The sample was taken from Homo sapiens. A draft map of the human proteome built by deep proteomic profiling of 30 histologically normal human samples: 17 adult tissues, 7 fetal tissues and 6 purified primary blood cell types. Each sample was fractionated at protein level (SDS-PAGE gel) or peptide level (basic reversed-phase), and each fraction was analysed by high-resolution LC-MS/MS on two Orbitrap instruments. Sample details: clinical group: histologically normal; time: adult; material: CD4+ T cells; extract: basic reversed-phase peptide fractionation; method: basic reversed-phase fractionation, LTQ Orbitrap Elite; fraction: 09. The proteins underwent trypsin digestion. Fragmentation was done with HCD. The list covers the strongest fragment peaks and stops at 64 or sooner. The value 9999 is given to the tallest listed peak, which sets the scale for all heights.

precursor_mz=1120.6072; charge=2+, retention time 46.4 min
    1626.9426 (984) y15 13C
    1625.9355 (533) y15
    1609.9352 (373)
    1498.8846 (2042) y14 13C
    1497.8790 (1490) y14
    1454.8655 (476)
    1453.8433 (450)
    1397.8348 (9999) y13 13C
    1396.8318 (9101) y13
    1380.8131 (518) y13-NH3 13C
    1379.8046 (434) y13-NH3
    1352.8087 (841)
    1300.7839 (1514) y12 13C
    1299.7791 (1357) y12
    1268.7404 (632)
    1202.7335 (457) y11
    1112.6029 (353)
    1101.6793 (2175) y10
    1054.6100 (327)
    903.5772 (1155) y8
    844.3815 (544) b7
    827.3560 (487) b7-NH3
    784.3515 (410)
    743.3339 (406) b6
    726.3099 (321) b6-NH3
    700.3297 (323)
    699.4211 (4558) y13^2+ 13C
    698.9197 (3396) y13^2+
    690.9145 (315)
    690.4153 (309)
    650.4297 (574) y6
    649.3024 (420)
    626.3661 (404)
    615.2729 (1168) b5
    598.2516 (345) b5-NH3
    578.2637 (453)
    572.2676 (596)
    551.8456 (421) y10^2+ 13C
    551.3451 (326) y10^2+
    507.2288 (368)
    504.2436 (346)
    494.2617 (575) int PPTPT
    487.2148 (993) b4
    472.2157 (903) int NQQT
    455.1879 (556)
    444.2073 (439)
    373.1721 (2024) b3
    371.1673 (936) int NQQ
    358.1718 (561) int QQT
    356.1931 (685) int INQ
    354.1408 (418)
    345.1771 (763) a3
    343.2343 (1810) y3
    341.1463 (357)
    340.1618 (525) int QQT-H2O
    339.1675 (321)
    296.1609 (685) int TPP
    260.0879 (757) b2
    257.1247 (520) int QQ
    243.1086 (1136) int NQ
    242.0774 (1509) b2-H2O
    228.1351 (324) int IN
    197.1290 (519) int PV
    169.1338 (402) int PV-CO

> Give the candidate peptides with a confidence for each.
[Carbamyl]-SEINQQTPPTPTPRPPLPVK
ID confidence: very high, 99%